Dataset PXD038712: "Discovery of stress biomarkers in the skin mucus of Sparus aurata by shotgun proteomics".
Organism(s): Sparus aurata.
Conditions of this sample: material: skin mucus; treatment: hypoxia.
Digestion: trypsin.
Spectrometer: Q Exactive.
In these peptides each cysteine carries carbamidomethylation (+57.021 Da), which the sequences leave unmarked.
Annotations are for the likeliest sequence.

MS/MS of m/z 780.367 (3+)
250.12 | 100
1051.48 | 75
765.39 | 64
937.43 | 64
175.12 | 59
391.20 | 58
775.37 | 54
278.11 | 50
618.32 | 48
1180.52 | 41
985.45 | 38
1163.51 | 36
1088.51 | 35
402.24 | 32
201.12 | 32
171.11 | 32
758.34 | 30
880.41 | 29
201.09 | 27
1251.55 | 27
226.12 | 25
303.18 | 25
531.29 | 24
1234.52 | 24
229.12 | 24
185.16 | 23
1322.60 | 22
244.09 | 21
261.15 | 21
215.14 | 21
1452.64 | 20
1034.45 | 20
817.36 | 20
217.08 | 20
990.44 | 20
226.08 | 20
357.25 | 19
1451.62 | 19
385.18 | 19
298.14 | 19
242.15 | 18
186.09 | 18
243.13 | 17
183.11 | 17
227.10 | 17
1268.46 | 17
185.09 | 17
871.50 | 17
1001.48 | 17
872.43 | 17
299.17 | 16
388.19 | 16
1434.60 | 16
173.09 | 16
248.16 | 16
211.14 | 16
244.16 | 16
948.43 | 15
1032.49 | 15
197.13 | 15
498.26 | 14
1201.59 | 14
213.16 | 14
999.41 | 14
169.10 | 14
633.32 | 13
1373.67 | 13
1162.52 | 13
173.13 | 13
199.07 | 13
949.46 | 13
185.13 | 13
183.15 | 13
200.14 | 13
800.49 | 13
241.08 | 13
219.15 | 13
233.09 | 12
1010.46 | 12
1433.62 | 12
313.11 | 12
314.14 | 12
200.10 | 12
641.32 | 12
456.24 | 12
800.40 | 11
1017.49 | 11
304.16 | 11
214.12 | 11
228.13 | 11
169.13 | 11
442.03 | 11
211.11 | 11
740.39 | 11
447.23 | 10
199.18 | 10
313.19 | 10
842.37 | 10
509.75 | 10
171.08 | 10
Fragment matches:
ion	m/z
a2	250.12
y9	1051.48
y6	765.39
y8	937.43
y1	175.12
b3	391.20
b7	775.37
b2	278.11
y5	618.32
y10	1180.52
y3	402.24
internal EV-CO	201.12
b7-NH3	758.34
y7	880.41
internal EA	201.09
y11	1251.55
y2	303.18
y4	531.29
y11-NH3	1234.52
internal EV	229.12
y12	1322.60
internal EN	244.09
internal IE-CO	215.14
y9-NH3	1034.45
internal SE	217.08
internal EN-H2O	226.08
internal AQNA	385.18
internal IE	243.13
internal NAI	299.17
y13-NH3	1434.60
internal EA-CO	173.09
internal SE-H2O	199.07
internal IA	185.13
internal VQ-CO	200.14
y13-H2O	1433.62
internal AQ	200.10
b9	1017.49
internal VQ	228.13
internal EV-H2O	211.11
internal IAQ	313.19
Hits:
1. NYIAQNAIEAAENGDFSEVQR (99%)
PTMs: none | Molecular formula: C99H151N29O37 | Monoisotopic mass: 2338.0826 Da | Intensity explained: 55% | Bond coverage: 15 of 20
Another precursor seems to contribute: GQQDLVVNNPLSQDEGSLWNK/3 at m/z 781.05, with b2 186.09, y2 261.15, b3 314.14, y3 447.23, b6 641.32, b7 740.39, y8 948.43, y12 1373.67